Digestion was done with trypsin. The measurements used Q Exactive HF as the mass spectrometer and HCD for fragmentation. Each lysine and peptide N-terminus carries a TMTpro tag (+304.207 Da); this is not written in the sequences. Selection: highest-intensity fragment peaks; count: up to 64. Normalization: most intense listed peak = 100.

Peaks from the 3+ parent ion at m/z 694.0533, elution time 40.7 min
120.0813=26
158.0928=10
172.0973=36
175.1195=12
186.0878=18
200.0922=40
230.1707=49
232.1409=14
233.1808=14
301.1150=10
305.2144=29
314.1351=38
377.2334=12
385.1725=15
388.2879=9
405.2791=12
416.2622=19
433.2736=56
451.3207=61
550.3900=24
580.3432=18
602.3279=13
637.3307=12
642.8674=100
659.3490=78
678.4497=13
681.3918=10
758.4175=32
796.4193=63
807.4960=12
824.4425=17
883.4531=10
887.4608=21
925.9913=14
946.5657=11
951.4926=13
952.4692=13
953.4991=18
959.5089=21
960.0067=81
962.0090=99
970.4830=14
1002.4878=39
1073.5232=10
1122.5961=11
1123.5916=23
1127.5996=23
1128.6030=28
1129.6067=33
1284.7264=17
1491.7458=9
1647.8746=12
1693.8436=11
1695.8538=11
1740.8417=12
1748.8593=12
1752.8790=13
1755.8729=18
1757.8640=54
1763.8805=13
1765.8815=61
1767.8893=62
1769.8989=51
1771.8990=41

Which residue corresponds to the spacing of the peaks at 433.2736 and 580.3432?
Gap: 147.0696 | Match: phenylalanine (F) | Residue mass: 147.0684

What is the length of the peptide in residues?
12 residues long.

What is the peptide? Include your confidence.
1. QFTDSSFREQVK 99%

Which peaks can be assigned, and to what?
{"F immonium": 120.0813, "intact tag": 305.2144, "a1": 405.2791, "b1": 433.2736, "y1": 451.3207, "y2": 550.3900, "b2": 580.3432, "b8++": 637.3307, "y8++": 642.8674, "y3": 678.4497, "b3": 681.3918, "b4": 796.4193, "y4": 807.4960, "y11++": 824.4425, "b5": 883.4531, "y5-NH3": 946.5657, "b6-H2O": 952.4692, "b6": 970.4830, "y8": 1284.7264, "y11": 1647.8746}